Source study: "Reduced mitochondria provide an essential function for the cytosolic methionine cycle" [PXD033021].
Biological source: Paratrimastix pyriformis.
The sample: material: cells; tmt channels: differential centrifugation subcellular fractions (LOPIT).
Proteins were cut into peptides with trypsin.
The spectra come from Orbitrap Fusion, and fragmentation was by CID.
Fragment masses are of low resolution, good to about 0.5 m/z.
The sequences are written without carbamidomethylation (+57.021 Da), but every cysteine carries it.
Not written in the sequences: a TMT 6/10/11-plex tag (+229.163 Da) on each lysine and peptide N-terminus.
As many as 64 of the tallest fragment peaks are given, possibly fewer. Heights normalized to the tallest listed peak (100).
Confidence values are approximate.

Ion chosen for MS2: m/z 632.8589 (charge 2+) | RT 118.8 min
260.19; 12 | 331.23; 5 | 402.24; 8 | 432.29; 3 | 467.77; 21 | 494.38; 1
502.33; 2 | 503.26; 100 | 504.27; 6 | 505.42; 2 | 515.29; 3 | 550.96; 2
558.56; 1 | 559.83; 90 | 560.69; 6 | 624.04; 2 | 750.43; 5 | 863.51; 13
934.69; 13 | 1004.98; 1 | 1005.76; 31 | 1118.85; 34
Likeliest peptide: FQSSAIAALQ (99%)
Modified residues: only the fixed ones | Molecular formula: C54[13C]4H94N13[15N]O17 | Intensity explained: 35% | Backbone bonds with an ion: 5 of 9 | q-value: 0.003 | Peptide ends: one end was not made by the enzyme | Order taken from the database: F1-A5
Annotated peaks:
260.19; 12 [y2] | 331.23; 5 [y3] | 402.24; 8 [y4] | 432.29; 3 [unassigned] | 467.77; 21 [unassigned] | 494.38; 1 [unassigned]
502.33; 2 [unassigned] | 503.26; 100 [unassigned] | 504.27; 6 [unassigned] | 505.42; 2 [unassigned] | 515.29; 3 [y5] | 550.96; 2 [unassigned]
558.56; 1 [unassigned] | 559.83; 90 [unassigned] | 560.69; 6 [unassigned] | 624.04; 2 [precursor-H2O++] | 750.43; 5 [b5] | 863.51; 13 [b6]
934.69; 13 [b7] | 1004.98; 1 [unassigned] | 1005.76; 31 [b8] | 1118.85; 34 [b9]